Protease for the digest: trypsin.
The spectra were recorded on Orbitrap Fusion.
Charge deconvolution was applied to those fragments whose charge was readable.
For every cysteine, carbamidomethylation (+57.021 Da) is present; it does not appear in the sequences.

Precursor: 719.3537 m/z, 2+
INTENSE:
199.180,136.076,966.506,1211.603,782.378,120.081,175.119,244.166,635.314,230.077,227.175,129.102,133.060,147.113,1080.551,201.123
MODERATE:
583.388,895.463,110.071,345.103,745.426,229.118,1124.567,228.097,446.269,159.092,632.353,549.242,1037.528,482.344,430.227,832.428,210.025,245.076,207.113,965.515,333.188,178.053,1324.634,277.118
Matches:
1. IDEDGYIWLTGR: very strong, 99%
Precursor error: -0.5 ppm; Cleavages seen: 9 of 11; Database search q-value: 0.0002
Matched peaks: [(136.08, "imm Y"), (159.09, "imm W"), (175.12, "y1"), (201.12, "a2"), (229.12, "b2"), (333.19, "y3"), (446.27, "y4"), (632.35, "y5"), (745.43, "y6"), (965.52, "y8"), (1080.55, "y9"), (1324.63, "y11")]